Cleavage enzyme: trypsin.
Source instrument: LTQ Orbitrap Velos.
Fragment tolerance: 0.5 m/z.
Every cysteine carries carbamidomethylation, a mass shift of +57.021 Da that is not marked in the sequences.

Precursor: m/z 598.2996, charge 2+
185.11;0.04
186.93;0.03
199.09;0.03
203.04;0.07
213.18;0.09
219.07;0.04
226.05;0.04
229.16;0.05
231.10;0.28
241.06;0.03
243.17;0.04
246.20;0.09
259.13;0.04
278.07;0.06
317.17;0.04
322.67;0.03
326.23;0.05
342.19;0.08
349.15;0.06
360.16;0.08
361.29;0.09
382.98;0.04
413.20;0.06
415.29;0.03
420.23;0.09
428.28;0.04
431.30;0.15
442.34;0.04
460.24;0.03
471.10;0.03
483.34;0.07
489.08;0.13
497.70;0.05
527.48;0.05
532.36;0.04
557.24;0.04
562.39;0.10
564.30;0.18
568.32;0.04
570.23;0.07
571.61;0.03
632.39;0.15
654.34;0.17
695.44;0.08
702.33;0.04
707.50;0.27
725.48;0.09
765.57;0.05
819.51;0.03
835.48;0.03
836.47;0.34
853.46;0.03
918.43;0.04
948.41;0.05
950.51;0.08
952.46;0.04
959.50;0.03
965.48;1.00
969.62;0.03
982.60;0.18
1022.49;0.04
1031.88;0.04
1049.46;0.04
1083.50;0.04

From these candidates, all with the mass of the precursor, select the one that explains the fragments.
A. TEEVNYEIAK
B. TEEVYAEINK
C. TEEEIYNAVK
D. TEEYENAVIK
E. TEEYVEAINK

C, i.e. TEEEIYNAVK. The b and y ions that match come to 7 for A, 6 for B, 13 for C, 6 for D and 6 for E.

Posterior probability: 99%
Ion assignments: 246.20 y2 | 317.17 y3 | 431.30 y4 | 707.50 y6 | 836.47 y7 | 965.48 y8 | 483.34 y8++ | 231.10 b2 | 360.16 b3 | 489.08 b4 | 950.51 b8 | 1049.46 b9 | 229.16 y2-NH3 | 413.20 y4-H2O | 819.51 y7-NH3 | 948.41 y8-NH3 | 213.18 b2-H2O | 342.19 b3-H2O | 471.10 b4-H2O | 203.04 a2